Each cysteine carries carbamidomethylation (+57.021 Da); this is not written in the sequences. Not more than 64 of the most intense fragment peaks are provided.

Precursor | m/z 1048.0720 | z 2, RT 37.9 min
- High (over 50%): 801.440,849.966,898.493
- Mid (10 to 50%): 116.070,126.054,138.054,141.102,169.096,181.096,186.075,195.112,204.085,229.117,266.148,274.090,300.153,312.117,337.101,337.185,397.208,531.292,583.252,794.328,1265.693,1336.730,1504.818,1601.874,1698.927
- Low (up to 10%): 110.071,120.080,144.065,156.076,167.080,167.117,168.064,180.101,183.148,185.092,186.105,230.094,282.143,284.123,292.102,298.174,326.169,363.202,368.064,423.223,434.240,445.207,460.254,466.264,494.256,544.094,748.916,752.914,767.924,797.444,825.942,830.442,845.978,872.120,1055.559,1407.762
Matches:
- LDAPPPPAAPLPRWSGPIGVS | 90%
Mods: none | Formula: C98H151N25O26 | Theoretical neutral mass: 2094.1262 Da | Precursor mass error: +1.5 ppm | Matched intensity: 63% | Cleavages seen: 9 of 20 | Protein: Sortilin (SORT1, Q99523) | Protein's organism: Homo sapiens | Order not fixed by the main ion series: L1-D2, P10-L11, P12-S21
Identified fragments:
  141.102 internal AP-CO
  167.117 internal PP-CO
  169.096 internal AP
  195.112 internal PP
  229.117 b2+
  266.148 internal APP
  282.143 b3-H2O+
  284.123 internal DAP
  300.153 b3+
  337.185 internal PPAA
  363.202 internal APPP
  397.208 b4+
  434.240 internal PPPAA
  460.254 internal PPPPA
  466.264 a5+
  494.256 b5+
  531.292 internal PPPPAA
  752.914 y15++
  801.440 y16++
  830.442 b9+
  849.966 y17++
  898.493 y18++
  1055.559 y10+
  1265.693 y12+
  1336.730 y13+
  1407.762 y14+
  1504.818 y15+
  1601.874 y16+
  1698.927 y17+

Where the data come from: Source species: Homo sapiens. How were the ions fragmented? By HCD.